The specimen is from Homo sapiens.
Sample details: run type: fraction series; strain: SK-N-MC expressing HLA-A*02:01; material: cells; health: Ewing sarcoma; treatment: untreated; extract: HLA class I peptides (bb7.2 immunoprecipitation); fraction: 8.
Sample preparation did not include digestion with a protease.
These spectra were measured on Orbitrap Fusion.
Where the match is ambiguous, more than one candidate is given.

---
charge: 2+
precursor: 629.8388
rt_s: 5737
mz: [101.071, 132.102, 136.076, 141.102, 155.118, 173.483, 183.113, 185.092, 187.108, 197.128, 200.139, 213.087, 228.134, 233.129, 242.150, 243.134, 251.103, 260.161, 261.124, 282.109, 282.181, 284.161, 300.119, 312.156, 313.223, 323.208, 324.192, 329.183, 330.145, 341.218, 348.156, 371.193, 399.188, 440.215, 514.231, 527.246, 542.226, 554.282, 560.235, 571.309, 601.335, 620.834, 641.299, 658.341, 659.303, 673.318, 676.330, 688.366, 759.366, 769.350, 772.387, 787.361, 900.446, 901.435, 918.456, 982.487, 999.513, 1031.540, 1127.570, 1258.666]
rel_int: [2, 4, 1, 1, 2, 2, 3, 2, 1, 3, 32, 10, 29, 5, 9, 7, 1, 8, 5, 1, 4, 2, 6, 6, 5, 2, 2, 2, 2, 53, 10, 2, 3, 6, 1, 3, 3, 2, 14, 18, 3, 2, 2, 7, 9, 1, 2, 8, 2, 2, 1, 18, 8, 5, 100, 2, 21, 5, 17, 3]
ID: NLIPYSPDVQI
Match confidence: secure, 99%
PTMs: none | Formula: C58H91N13O18 | Theoretical neutral mass: 1257.6605 Da | Intensity explained: 88% | Bonds covered: 7 of 10 | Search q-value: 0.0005 | Organism: Homo sapiens | Measured neutral mass: 1257.663 Da | Residues the ladder does not order: N1-L2, P4-Y5, P7-D8
Fragment ions:
101.071 imm(Q)
132.102 y1
136.076 imm(Y)
185.092 internal SP
200.139 a2
213.087 internal PD
228.134 b2
233.129 internal PY-CO
242.150 y2-H2O
243.134 y2-NH3
251.103 internal YS
260.161 y2
261.124 internal PY
282.109 internal SPD-H2O
300.119 internal SPD
312.156 internal PDV
313.223 a3
323.208 b3-H2O
324.192 b3-NH3
330.145 internal PYS-H2O
341.218 b3
348.156 internal PYS
399.188 internal SPDV
440.215 internal PDVQ
554.282 y5-NH3
560.235 internal PYSPD
571.309 y5
601.335 b5
620.834 p-H2O++
658.341 y6
659.303 internal PYSPDV
688.366 b6
900.446 b8
901.435 y8-NH3
918.456 y8
982.487 b9-NH3
999.513 b9
1031.540 y9
1127.570 b10
1258.666 p